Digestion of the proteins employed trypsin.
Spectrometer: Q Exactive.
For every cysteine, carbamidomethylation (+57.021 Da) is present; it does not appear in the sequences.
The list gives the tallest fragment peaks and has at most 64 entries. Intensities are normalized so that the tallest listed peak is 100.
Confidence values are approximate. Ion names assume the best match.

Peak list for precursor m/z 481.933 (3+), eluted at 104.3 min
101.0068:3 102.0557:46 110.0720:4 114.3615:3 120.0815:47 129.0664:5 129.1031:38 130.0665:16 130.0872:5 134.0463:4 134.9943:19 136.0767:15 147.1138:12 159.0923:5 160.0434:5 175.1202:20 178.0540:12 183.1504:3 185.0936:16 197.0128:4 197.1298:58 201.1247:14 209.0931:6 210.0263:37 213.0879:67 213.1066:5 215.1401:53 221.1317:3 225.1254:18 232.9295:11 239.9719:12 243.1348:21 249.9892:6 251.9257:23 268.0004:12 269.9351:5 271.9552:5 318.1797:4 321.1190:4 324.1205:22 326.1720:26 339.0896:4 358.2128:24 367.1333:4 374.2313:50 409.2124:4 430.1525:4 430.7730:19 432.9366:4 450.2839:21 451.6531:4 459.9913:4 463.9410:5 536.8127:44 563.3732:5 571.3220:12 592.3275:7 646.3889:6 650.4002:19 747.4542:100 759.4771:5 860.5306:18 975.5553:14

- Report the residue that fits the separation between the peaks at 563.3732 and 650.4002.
  Between the peaks lies a gap of 87.0270, matching serine (S), for which the residue mass is 87.0320.

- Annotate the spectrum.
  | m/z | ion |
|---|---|
| 102.0557 | a1 |
| 120.0815 | imm F |
| 175.1202 | y1 |
| 185.0936 | int. PS |
| 201.1247 | int. SI |
| 213.0879 | int. PD |
| 215.1401 | a2 |
| 225.1254 | b2-H2O |
| 243.1348 | b2 |
| 326.1720 | int. PDL |
| 358.2128 | y9+++ |
| 374.2313 | y6++ |
| 430.7730 | y7++ |
| 450.2839 | y3 |
| 536.8127 | y9++ |
| 563.3732 | y4 |
| 592.3275 | y10-H2O++ |
| 650.4002 | y5 |
| 747.4542 | y6 |
| 860.5306 | y7 |

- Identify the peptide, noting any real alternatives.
  1. ELEPDLPSIFKR	99%